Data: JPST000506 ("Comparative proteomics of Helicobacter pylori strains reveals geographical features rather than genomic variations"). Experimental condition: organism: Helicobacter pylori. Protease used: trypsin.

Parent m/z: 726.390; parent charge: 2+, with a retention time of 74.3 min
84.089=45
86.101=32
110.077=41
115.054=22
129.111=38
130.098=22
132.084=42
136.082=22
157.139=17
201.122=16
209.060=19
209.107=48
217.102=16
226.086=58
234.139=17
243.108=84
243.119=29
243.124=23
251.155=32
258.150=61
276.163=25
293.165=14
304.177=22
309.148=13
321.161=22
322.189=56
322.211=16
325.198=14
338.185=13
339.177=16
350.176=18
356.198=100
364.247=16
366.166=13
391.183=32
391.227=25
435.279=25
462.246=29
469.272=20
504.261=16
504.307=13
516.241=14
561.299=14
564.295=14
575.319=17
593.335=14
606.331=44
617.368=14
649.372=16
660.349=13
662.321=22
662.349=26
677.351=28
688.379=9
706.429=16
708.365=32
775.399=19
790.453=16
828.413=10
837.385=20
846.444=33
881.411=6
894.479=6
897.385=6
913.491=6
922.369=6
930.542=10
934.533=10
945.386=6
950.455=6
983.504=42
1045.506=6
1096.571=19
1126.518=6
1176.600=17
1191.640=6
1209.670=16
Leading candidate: NQLLHAISALDEK
Estimated confidence: 99%
Modifications: none | Intensity explained: 47% | Observed mass: 1450.765 Da | Stretches of unproven order: N1-Q2, E12-K13
Marked peaks: 276.163 (y(2)), 391.183 (y(3)), 504.261 (y(4)), 575.319 (y(5)), 662.349 (y(6)), 775.399 (y(7)), 846.444 (y(8)), 983.504 (y(9)), 1096.571 (y(10)), 1209.670 (y(11)), 243.108 (b(2)), 356.198 (b(3)), 469.272 (b(4)), 606.331 (b(5)), 677.351 (b(6)), 790.453 (b(7)), 1176.600 (b(11)), 258.150 (y(2)-H2O), 828.413 (y(8)-H2O), 1191.640 (y(11)-H2O), 226.086 (b(2)-NH3), 338.185 (b(3)-H2O), 339.177 (b(3)-NH3), 660.349 (b(6)-NH3), 930.542 (b(9)-H2O), 649.372 (a(6)), 201.122 (internal IS), 322.189 (internal LHA)